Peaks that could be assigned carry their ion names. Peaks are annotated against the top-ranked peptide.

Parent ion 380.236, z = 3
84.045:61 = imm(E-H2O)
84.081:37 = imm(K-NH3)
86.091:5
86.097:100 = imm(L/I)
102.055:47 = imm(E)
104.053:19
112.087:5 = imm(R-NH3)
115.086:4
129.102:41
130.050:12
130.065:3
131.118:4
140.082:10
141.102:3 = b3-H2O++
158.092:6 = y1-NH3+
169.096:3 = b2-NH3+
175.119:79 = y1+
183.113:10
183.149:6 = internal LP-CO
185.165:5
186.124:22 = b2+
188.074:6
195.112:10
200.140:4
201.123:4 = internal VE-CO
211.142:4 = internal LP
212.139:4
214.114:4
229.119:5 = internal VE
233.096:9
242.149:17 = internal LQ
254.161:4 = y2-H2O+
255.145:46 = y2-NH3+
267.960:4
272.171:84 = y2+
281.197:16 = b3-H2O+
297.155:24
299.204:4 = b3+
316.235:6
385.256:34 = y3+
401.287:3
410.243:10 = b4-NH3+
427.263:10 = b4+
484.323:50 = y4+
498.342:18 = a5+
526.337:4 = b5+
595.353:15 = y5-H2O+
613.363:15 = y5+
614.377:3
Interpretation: GKLQVEVLPR
Match confidence: 0.99
Formula: C51H91N15O14; Theoretical neutral mass: 1137.6870 Da; Explained intensity: 79%; Bonds covered: 8 of 9; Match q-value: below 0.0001; Observed mass: 1137.686 Da

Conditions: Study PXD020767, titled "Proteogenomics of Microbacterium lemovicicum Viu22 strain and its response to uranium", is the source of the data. Origin (species): Microbacterium sp. LEw-1055. Experimental condition: strain: Viu22. The proteins underwent trypsin digestion. Data acquired on Q Exactive HF.